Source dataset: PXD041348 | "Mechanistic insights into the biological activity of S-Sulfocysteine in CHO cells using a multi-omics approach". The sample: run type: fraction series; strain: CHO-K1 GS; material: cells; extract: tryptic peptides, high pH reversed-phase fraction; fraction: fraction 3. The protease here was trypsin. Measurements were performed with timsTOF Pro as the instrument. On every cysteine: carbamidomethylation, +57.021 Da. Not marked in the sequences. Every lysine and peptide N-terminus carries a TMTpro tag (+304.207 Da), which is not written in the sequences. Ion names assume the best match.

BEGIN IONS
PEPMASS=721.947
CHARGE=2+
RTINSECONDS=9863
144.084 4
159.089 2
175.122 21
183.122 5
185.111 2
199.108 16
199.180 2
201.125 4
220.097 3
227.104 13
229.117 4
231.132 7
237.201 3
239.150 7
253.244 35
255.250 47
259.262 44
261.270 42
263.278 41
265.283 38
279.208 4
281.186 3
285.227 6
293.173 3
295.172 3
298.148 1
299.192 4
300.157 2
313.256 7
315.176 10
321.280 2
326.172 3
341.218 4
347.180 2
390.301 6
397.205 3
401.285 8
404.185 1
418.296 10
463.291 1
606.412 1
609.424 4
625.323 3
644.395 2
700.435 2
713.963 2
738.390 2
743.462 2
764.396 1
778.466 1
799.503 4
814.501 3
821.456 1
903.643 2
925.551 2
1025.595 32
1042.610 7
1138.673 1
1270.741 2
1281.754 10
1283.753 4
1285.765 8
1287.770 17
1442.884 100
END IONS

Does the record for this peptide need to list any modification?
No.

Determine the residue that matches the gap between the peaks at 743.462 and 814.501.
The gap comes to 71.039. The residue that fits is alanine (A), residue mass 71.037.

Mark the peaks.
175.122 (y1 +R), 401.285 (y3 +LL), 700.435 (y6 +ALD), 799.503 (y7 +V), 1025.595 (y9 +PE), 418.296 (b1 +L), 644.395 (b3 +PE), 743.462 (b4 +V), 814.501 (b5 +A), 1042.610 (b7 +LD), 390.301 (a1), 1442.884 (p)

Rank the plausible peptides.
LPEVALDLLR (confidence 0.99)

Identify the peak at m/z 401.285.
The peak at m/z 401.285 is y3: the last 3 residues (LLR), charge 1+.